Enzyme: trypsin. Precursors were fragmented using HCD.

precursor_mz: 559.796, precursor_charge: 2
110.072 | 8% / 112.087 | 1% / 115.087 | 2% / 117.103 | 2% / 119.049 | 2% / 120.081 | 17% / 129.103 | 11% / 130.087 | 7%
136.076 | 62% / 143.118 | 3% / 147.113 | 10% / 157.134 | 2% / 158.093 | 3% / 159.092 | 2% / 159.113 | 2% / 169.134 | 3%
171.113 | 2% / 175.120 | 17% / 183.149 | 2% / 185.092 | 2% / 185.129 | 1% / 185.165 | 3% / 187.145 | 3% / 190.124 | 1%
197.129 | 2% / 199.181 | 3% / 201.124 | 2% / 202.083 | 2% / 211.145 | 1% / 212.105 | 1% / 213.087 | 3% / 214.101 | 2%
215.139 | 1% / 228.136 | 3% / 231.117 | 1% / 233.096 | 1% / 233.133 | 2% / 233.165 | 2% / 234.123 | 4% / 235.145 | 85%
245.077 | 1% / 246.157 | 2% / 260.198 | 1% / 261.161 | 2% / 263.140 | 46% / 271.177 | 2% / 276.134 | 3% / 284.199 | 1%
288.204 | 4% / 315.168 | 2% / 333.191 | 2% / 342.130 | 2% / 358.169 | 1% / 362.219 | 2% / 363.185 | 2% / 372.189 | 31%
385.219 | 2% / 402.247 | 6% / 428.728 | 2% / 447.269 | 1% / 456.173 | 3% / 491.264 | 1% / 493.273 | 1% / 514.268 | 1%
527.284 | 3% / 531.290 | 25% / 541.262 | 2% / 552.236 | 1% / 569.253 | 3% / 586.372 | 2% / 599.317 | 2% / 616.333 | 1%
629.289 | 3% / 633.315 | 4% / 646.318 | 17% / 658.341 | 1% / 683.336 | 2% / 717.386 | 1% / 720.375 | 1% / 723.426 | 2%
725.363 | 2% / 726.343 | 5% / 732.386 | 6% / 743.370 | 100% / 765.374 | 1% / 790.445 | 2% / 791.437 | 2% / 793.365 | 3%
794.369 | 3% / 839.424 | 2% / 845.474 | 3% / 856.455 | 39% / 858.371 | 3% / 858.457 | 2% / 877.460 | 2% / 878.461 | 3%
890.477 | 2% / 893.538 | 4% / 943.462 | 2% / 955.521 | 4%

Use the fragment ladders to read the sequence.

The precursor ion at m/z 559.796 carries charge 2+, so its neutral mass is 1117.577 Da.

The y ladder begins at 19.018 (water plus a proton) and is read from the C-terminus:
y1 175.120: +156.102 = R
y2 288.204: +113.084 = L/I
y3 402.247: +114.043 = N
y4 531.290: +129.043 = E
y5 646.318: +115.028 = D
y6 743.370: +97.052 = P
y7 856.455: +113.085 = L/I
y8 955.521: +99.066 = V
Spacing between the final y ion and MH+: 163.06 = Y

The assignment is YVLPDENLR, and calculation gives its mass as 1117.577 Da. The steps do not tell L from I, so the letters chosen there are not shown by the ladders.

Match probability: 95%
Fragment assignments:
R-17 immonium 112.09
Y immonium 136.08
y1-17 158.09
y1 175.12
internal-LP-28 183.15
internal-PD-28 185.09
internal-LP 211.15
internal-PD 213.09
internal-NL 228.14
a2 235.15
internal-DE 245.08
b2 263.14
y2-17 271.18
y2 288.20
internal-PDE 342.13
y6-18^2+ 363.19
y6^2+ 372.19
y3-17 385.22
y3 402.25
y7^2+ 428.73
internal-PDEN 456.17
y4-17 514.27
y4 531.29
y5-17 629.29
y5 646.32
y6-18 725.36
y6-17 726.34
y6 743.37
y7-17 839.42
y7 856.46
y8 955.52